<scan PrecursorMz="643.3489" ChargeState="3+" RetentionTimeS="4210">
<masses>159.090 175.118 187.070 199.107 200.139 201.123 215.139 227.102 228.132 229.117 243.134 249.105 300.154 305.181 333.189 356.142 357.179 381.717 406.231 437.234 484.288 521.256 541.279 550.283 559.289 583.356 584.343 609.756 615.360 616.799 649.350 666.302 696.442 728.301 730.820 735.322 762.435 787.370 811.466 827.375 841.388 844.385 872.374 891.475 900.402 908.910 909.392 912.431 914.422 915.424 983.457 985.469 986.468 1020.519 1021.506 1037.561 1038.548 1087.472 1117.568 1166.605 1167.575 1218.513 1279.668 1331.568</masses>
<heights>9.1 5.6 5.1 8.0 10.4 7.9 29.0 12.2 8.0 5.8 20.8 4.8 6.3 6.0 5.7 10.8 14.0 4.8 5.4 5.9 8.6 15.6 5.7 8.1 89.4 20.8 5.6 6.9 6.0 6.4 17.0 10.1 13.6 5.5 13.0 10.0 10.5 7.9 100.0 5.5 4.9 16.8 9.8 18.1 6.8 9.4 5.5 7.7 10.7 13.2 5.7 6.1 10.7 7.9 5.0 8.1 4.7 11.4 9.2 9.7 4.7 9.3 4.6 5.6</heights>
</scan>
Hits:
* LRVDVLDPEELKSESAK, probability 0.99
Elemental formula: C83H142N22O30
Calculated mass: 1927.0262 Da
Error: -0.7 ppm
Intensity explained: 55%
Backbone bonds with an ion: 10 of 16
Peak identities: {"811.466": "b(7)+", "559.289": "y(10)++", "583.356": "b(5)+", "891.475": "y(8)+", "649.350": "y(6)+", "521.256": "y(5)+", "696.442": "b(6)+", "227.102": "int(PE)", "356.142": "int(PEE)", "762.435": "y(7)+", "200.139": "y(2)-H2O+", "1166.605": "b(10)+", "1117.568": "y(10)+", "484.288": "b(4)+", "1037.561": "b(9)+", "550.283": "y(10)-H2O++", "199.107": "int(PE-CO)", "1020.519": "y(9)+", "201.123": "y(2)-NH3+", "616.799": "y(11)++", "305.181": "y(3)+", "437.234": "y(8)-H2O++", "229.117": "int(LD)", "381.717": "y(7)++"}
Probable co-eluting peptide: IENLELMSQHGC[Carbamidomethyl]NAWK/3 at m/z 643.97, with b(2)+ 243.134, y(2)+ 333.189, b(3)+ 357.179, y(6)+ 735.322, y(9)+ 1087.472, y(10)+ 1218.513

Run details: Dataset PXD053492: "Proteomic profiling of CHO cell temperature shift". Sample species: Cricetulus griseus. Sample details: strain: CHO-K1 (monoclonal antibody producing); material: cells; medium: SFM-II; treatment: 37 °C (no shift). Cleavage enzyme: trypsin. Tandem mass spectra were obtained on Orbitrap Eclipse by means of HCD fragmentation.